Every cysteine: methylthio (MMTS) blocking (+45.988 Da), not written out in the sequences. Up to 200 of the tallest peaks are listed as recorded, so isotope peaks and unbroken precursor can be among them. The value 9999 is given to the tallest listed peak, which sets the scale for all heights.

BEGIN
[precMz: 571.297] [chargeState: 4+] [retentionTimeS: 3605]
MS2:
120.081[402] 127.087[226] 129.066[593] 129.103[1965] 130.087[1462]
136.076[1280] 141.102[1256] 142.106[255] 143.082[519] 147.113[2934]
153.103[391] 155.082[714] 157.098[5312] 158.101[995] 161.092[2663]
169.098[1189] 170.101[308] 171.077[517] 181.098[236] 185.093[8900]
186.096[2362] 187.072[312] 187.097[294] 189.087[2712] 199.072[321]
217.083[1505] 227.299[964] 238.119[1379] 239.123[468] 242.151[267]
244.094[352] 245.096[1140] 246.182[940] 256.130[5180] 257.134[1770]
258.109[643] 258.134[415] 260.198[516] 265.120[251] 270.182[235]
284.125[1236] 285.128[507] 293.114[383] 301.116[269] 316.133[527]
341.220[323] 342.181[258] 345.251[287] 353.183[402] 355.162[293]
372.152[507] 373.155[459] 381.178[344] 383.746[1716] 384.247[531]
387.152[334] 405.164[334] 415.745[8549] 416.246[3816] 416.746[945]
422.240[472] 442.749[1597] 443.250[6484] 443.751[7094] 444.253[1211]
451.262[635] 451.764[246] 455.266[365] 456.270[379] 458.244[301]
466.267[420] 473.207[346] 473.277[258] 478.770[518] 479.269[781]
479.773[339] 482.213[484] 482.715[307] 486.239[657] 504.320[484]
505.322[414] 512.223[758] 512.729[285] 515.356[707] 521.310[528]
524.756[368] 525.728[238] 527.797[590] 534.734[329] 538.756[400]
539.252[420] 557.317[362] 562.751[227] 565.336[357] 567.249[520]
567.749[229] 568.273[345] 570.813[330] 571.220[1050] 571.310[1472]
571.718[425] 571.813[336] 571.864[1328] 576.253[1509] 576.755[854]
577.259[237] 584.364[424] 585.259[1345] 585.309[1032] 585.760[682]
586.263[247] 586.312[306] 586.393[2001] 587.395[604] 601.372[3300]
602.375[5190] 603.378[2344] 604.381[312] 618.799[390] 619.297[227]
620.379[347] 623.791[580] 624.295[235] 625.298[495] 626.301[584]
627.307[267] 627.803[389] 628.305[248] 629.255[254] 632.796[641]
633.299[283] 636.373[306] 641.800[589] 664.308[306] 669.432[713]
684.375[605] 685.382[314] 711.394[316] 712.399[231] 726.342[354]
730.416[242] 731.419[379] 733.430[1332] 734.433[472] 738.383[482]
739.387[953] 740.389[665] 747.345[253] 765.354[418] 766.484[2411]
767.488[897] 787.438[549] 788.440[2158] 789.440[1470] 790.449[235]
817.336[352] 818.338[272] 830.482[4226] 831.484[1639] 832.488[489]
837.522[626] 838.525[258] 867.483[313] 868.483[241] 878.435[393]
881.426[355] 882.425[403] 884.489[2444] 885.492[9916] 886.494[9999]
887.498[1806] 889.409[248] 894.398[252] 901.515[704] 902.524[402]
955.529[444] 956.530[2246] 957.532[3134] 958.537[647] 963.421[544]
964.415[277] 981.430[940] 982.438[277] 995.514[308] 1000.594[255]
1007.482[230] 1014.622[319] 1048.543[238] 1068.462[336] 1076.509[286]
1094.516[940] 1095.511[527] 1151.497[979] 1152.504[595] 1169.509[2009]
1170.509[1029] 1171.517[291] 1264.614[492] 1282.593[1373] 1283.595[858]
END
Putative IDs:
1) TSSETSSHPPGTIVAPM[+15.9949]AGLVVK (0.99)
Elemental formula: C98H164N26O34S
Theoretical neutral mass: 2281.1624 Da
Intensity explained: 40%
Measured neutral mass: 2281.159 Da
Residues whose order the peaks leave open: T1-S2, S3-E4, T5-H8, G19-L20
Assignments: 147.11 [y1]; 246.18 [y2]; 345.25 [y3]; 515.36 [y5]; 586.39 [y6]; 733.43 [y7]; 830.48 [y8]; 415.75 [y8++]; 901.52 [y9]; 451.26 [y9++]; 1000.59 [y10]; 636.37 [y13++]; 189.09 [b2]; 405.16 [b4]; 817.34 [b8]; 1068.46 [b11]; 534.73 [b11++]; 1169.51 [b12]; 585.26 [b12++]; 1282.59 [b13]; 641.80 [b13++]; 129.10 [y1-H2O]; 130.09 [y1-NH3]; 669.43 [y7-CH4SO]; 766.48 [y8-CH4SO]; 383.75 [y8-CH4SO++]; 837.52 [y9-CH4SO]; 884.49 [y9-NH3]; 442.75 [y9-NH3++]; 995.51 [y20-NH3++]; 171.08 [b2-H2O]; 258.11 [b3-H2O]; 387.15 [b4-H2O]; 525.73 [b11-H2O++]; 1151.50 [b12-H2O]; 576.25 [b12-H2O++]; 632.80 [b13-H2O++]; 161.09 [a2]; 238.12 [internal-PGT-H2O]; 242.15 [internal-AGL]; 256.13 [internal-PGT]; 270.18 [internal-GLV]; 316.13 [internal-APM[+15.9949]]; 341.22 [internal-AGLV]; 353.18 [internal-PPGT]; 373.16 [internal-PM[+15.9949]AG]; 466.27 [internal-PPGTI]; 486.24 [internal-PM[+15.9949]AGL]; 565.34 [internal-PPGTIV]; 585.31 [internal-PM[+15.9949]AGLV]; 239.12 [internal-PGT-H2O M+1]; 257.13 [internal-PGT M+1]; 258.13 [internal-PGT M+2]; 384.25 [y8-CH4SO++ M+1]; 416.25 [y8++ M+1]; 416.75 [y8++ M+2]; 451.76 [y9++ M+1]; 576.76 [b12-H2O++ M+1]; 577.26 [b12-H2O++ M+2]; 585.76 [b12++ M+1]; 586.26 [b12++ M+2]; 586.31 [internal-PM[+15.9949]AGLV M+1]; 587.40 [y6 M+1]; 633.30 [b13-H2O++ M+1]; 734.43 [y7 M+1]; 767.49 [y8-CH4SO M+1]; 818.34 [b8 M+1]; 831.48 [y8 M+1]; 832.49 [y8 M+2]; 838.53 [y9-CH4SO M+1]; 902.52 [y9 M+1]; 1152.50 [b12-H2O M+1]; 1170.51 [b12 M+1]; 1171.52 [b12 M+2]; 1283.60 [b13 M+1]

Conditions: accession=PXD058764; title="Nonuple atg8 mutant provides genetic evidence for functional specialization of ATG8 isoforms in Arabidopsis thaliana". This sample is of Arabidopsis thaliana origin. Experimental condition: strain: Col-0; material: seedlings, 7-day-old; extract: streptavidin pull-down of biotinylated proteins, on-bead trypsin digest. Proteins were cut into peptides with trypsin. Fragmentation: HCD; instrument: Orbitrap Exploris 480.